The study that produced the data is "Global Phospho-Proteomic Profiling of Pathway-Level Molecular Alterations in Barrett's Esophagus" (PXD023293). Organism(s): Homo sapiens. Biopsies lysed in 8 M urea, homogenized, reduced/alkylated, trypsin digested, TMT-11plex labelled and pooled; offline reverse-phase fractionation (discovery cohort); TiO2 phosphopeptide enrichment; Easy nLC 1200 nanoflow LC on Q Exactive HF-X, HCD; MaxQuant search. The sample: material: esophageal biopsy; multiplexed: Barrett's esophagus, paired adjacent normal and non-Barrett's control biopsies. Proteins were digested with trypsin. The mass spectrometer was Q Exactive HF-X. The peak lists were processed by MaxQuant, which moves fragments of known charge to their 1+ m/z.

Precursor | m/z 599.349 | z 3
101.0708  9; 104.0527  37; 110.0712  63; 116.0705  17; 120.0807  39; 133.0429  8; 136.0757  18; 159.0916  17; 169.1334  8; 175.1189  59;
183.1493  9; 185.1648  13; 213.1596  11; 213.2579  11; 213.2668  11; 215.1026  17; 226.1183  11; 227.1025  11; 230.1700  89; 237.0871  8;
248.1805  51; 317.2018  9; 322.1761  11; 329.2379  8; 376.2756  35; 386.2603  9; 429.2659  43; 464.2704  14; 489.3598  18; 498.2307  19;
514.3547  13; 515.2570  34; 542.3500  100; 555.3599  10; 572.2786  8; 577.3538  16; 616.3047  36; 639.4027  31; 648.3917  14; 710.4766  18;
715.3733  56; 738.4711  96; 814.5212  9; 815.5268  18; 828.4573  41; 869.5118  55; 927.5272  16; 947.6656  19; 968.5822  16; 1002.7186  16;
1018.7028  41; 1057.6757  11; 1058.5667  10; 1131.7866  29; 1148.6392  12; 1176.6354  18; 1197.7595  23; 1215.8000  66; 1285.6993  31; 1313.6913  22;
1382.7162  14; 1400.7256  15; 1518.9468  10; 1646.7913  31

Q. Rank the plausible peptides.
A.
- [TMT6plex]-AQLPVMVIVTPQDR (0.99)

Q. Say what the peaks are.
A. 542.3500 [b3] | 738.4711 [b5] | 230.1700 [tag ion] | 175.1189 [y1] | 715.3733 [y6] | 869.5118 [b6] | 429.2659 [b2] | 828.4573 [y7] | 104.0527 [immonium M] | 616.3047 [y5] | 515.2570 [y4] | 639.4027 [b4] | 498.2307 [y4-NH3] | 710.4766 [a5] | 968.5822 [b7] | 927.5272 [y8] | 464.2704 [y8²⁺] | 185.1648 [internal-VI-CO] | 514.3547 [a3] | 226.1183 [internal-PQ] | 213.1596 [internal-VI] | 1058.5667 [y9] | 101.0708 [immonium Q]

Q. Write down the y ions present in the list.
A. y1, y4, y5, y6, y7, y8 and y9.

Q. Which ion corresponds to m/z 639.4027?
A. m/z 639.4027 is labelled b4, which refers to the first 4 residues (AQLP), charge 1+.